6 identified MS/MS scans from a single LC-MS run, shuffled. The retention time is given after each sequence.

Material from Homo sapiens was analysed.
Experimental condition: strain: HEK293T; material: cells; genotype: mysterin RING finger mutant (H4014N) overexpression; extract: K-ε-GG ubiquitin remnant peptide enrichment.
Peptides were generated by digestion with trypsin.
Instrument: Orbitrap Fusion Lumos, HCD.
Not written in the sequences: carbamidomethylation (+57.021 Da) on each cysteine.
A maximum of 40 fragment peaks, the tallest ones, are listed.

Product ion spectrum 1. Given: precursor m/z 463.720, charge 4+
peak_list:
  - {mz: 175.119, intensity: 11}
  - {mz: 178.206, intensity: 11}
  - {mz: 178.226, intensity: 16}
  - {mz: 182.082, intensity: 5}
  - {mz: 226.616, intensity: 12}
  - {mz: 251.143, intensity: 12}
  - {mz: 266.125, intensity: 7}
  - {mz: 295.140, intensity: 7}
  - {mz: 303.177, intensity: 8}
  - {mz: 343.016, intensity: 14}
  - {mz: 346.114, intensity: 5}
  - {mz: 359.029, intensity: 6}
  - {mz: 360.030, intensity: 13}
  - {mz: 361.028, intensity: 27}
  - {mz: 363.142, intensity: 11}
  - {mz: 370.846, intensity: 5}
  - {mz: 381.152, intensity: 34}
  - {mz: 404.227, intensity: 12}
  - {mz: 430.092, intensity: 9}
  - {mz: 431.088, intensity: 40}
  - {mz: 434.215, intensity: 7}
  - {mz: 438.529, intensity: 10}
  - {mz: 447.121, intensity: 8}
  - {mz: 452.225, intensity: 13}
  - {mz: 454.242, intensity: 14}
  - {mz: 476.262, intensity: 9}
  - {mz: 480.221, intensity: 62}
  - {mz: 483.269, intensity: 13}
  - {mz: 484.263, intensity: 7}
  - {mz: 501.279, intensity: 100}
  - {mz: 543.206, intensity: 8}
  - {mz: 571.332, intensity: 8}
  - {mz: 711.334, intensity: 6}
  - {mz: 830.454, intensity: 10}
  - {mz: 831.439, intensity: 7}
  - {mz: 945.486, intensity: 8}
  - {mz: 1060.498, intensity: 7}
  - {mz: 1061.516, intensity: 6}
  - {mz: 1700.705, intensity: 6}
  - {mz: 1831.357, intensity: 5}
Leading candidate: HQDVPSQDDSK[GG]PTQR
Probability correct: 99%
Labelled peaks:
* 175.119 = y1
* 303.177 = y2
* 404.227 = y3
* 501.279 = y4
* 251.143 = y4^2+
* 830.454 = y6
* 945.486 = y7
* 1060.498 = y8
* 266.125 = b2
* 381.152 = b3
* 480.221 = b4
* 483.269 = y4-18
* 363.142 = b3-18
* 452.225 = a4
* 543.206 = int PSQDD
RT (min): 35.9

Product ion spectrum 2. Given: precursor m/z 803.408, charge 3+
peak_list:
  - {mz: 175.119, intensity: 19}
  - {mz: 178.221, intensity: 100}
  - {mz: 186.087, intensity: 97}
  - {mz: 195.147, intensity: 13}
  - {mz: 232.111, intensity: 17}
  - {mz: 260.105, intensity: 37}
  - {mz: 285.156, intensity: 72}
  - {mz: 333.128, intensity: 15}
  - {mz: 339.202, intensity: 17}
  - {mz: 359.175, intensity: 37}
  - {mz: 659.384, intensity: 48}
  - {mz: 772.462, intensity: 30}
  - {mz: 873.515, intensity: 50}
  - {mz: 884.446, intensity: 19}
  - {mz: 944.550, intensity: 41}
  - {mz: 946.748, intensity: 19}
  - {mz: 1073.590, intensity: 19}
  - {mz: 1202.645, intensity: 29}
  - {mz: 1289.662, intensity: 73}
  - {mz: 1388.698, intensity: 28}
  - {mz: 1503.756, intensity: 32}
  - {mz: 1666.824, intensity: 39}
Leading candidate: ANVVCVVYDVSEEATIEK[GG]IR
Probability correct: 99%
Labelled peaks:
* 175.119 = y1
* 659.384 = y4
* 772.462 = y5
* 873.515 = y6
* 944.550 = y7
* 1073.590 = y8
* 1202.645 = y9
* 1289.662 = y10
* 1503.756 = y12
* 1666.824 = y13
* 186.087 = b2
* 285.156 = b3
* 232.111 = int VC-28
* 260.105 = int VC
* 359.175 = int VVC
RT (min): 85.2

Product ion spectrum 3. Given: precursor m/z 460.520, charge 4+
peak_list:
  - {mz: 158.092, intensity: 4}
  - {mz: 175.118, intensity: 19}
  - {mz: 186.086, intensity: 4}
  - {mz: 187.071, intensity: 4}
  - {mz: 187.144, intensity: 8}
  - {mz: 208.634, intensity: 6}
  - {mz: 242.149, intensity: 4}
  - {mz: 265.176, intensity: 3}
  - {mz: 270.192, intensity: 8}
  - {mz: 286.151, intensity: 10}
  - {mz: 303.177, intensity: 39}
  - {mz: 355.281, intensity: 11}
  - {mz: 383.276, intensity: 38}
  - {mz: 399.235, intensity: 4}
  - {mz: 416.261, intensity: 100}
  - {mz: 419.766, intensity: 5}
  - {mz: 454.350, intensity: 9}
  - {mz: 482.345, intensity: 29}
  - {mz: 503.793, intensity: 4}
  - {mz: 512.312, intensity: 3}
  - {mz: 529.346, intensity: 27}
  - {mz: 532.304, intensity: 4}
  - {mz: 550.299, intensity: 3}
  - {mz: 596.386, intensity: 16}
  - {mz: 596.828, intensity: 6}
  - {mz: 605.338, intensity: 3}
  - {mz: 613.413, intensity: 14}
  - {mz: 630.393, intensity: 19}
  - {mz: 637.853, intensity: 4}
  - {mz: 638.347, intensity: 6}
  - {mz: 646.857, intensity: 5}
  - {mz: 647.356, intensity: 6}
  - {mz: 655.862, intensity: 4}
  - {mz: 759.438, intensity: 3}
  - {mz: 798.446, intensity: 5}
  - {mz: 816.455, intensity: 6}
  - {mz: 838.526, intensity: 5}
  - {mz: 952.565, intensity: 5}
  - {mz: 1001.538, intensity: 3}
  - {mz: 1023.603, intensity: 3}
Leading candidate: RLIVNK[GG]NAGETLLQR
Probability correct: 99%
Labelled peaks:
* 175.118 = y1
* 303.177 = y2
* 416.261 = y3
* 208.634 = y3^2+
* 529.346 = y4
* 265.176 = y4^2+
* 630.393 = y5
* 759.438 = y6
* 816.455 = y7
* 1001.538 = y9
* 270.192 = b2
* 383.276 = b3
* 482.345 = b4
* 596.386 = b5
* 838.526 = b6
* 419.766 = b6^2+
* 952.565 = b7
* 1023.603 = b8
* 605.338 = b10^2+
* 655.862 = b11^2+
* 158.092 = y1-17
* 286.151 = y2-17
* 399.235 = y3-17
* 798.446 = y7-18
* 503.793 = b8-17^2+
* 532.304 = b9-17^2+
* 596.828 = b10-17^2+
* 646.857 = b11-18^2+
* 355.281 = a3
* 454.350 = a4
* 186.086 = int NA
* 187.071 = int GE
* 242.149 = int LQ
* 647.356 = b11-18^2+ iso1
RT (min): 54.5

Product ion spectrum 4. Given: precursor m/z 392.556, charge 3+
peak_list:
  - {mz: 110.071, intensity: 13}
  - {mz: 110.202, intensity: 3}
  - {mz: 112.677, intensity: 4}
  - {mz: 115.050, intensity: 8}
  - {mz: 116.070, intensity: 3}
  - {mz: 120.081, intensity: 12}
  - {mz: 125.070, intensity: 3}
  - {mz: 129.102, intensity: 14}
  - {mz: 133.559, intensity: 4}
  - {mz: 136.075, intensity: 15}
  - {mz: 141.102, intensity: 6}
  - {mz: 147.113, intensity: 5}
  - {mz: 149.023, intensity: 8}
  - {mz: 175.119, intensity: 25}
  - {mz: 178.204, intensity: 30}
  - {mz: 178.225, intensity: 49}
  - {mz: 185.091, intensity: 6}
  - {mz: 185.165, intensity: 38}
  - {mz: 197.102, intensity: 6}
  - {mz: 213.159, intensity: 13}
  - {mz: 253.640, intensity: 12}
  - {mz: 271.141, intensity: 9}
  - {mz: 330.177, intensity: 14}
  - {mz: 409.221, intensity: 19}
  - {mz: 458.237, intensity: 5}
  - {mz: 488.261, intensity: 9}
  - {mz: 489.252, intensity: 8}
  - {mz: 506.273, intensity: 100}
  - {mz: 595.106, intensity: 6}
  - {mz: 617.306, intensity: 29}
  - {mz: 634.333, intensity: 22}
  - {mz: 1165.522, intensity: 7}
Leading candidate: VLSK[GG]QPSFR
Probability correct: 99%
Labelled peaks:
* 175.119 = y1
* 409.221 = y3
* 506.273 = y4
* 253.640 = y4^2+
* 634.333 = y5
* 213.159 = b2
* 488.261 = y4-18
* 489.252 = y4-17
* 617.306 = y5-17
* 185.165 = a2
* 185.091 = int PS
* 330.177 = int SK[GG]
* 458.237 = int SK[GG]Q
* 120.081 = immonium F
RT (min): 42.2

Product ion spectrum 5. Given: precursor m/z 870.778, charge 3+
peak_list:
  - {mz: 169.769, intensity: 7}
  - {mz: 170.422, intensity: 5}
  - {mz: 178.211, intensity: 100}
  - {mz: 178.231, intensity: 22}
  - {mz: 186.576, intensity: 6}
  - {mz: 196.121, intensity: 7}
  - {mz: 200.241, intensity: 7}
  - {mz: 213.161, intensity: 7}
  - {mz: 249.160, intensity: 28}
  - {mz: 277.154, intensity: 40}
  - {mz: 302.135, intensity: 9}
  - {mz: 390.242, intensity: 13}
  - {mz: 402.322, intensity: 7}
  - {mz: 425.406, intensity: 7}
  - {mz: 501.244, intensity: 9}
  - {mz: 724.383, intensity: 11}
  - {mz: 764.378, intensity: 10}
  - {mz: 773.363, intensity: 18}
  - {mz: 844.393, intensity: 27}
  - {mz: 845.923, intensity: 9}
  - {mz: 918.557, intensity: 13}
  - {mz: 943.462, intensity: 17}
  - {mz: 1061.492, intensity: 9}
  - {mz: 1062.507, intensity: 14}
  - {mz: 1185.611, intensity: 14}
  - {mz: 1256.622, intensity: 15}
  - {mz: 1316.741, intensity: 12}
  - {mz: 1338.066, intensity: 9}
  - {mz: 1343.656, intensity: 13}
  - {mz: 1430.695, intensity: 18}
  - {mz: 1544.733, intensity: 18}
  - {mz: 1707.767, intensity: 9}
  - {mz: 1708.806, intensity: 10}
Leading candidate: LYLVSDVLYNSSAK[GG]VANASYYR
Probability correct: 99%
Labelled peaks:
* 501.244 = y3
* 773.363 = y6
* 844.393 = y7
* 943.462 = y8
* 1185.611 = y9
* 1256.622 = y10
* 1343.656 = y11
* 1430.695 = y12
* 1544.733 = y13
* 277.154 = b2
* 390.242 = b3
* 764.378 = y13-17^2+
* 249.160 = a2
* 213.161 = int LV
* 302.135 = int VSD
RT (min): 84.8

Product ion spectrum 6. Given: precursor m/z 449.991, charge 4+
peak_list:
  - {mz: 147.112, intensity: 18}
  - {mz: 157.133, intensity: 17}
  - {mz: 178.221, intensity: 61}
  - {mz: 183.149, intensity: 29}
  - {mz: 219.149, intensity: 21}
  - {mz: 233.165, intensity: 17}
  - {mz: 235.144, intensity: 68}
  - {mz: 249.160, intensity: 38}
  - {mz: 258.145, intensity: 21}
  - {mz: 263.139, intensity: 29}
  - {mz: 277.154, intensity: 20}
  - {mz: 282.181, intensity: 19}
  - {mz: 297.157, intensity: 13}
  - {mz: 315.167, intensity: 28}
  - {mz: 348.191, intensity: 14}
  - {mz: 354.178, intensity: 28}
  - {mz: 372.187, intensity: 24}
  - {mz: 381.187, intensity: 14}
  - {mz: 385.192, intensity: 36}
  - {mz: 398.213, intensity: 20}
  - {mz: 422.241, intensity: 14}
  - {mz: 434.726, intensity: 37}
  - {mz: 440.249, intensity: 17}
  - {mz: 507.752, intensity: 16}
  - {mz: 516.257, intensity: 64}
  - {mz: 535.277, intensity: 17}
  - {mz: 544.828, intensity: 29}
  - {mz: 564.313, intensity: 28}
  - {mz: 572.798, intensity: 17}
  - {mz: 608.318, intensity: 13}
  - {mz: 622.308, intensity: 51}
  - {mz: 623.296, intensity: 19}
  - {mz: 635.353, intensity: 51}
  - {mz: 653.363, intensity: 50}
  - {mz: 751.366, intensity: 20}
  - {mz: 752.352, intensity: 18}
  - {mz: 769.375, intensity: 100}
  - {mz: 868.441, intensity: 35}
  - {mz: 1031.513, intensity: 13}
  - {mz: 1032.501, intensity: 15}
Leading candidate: EK[GG]PLALYVFSHNHK
Probability correct: 99%
Labelled peaks:
* 147.112 = y1
* 398.213 = y3
* 535.277 = y4
* 622.308 = y5
* 769.375 = y6
* 385.192 = y6^2+
* 868.441 = y7
* 434.726 = y7^2+
* 1031.513 = y8
* 516.257 = y8^2+
* 572.798 = y9^2+
* 608.318 = y10^2+
* 372.187 = b2
* 653.363 = b5
* 381.187 = y3-17
* 751.366 = y6-18
* 752.352 = y6-17
* 507.752 = y8-17^2+
* 354.178 = b2-18
* 564.313 = b4-18
* 635.353 = b5-18
* 235.144 = int YV-28
* 249.160 = int LY-28
* 263.139 = int YV
* 277.154 = int LY
* 282.181 = int PLA
* 348.191 = int ALY
RT (min): 54.6